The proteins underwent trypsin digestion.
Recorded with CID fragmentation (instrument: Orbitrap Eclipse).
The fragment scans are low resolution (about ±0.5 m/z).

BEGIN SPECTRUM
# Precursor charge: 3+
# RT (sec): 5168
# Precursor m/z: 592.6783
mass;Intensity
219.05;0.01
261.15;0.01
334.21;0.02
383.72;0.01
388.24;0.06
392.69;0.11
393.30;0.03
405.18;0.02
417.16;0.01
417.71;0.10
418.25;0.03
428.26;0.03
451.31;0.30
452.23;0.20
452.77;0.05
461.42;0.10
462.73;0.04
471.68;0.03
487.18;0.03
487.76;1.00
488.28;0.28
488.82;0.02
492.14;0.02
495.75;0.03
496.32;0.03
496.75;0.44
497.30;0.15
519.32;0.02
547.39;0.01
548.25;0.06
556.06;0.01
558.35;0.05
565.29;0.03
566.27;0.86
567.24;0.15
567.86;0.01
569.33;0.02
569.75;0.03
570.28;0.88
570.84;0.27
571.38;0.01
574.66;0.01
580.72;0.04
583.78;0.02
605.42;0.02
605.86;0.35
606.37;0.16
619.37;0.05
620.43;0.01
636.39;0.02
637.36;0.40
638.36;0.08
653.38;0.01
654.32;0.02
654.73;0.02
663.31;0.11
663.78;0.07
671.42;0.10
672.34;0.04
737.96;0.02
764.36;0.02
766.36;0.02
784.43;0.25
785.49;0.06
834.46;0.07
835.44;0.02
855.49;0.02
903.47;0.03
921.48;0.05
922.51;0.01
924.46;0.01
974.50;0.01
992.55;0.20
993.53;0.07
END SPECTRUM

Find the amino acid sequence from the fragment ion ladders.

Precursor m/z 592.6783, charge 3+, neutral mass 1775.013 Da.

y-ion ladder, read starting at the C-terminus, from H2O plus a proton (19.018):
y1 451.31: +432.29 = K(+304.21)
y2 566.27: +114.96 = D
y3 637.36: +71.09 = A
y4 784.43: +147.07 = F
y5 855.49: +71.06 = A
MH+ exceeds the last y ion by 920.53, corresponding to an open gap

With a proton (1.007) as the starting point, the b ladder from the N-terminus reads:
b ion 558.35: +557.34 = a mass that would fit P + R, after taking off the terminal +304.21
b ion 671.42: +113.07 = L/I
b ion 834.46: +163.04 = Y
b ion 921.48: +87.02 = S
b ion 992.55: +71.07 = A

Sequence with mass gaps: <557.34>LYSAFADK(tmtpro). L = Leu or Ile.

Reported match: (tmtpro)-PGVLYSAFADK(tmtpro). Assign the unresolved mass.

The gap of 557.34 is (tmtpro)-PGV, calculated 557.350.
The whole peptide comes to 1775.011 Da, against 1775.013 measured.

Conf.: firm
Peak assignments: y1 451.31, y2 566.27, y3 637.36, y4 784.43, y4++ 392.69, y5 855.49, y5++ 428.26, y6++ 471.68, b3 558.35, b4 671.42, b5 834.46, b5++ 417.71, b6 921.48, b6++ 461.42, b7 992.55, b7++ 496.75, b8++ 570.28, b9++ 605.86, b10++ 663.31, y2-H2O 548.25, y3-H2O 619.37, y6-H2O++ 462.73, b6-H2O 903.47, b7-H2O++ 487.76, y2 13C 567.24, y3-H2O 13C 620.43, y3 13C 638.36, b4 13C 672.34, y4 13C 785.49, b5 13C 835.44, b6 13C 922.51, b7 13C 993.53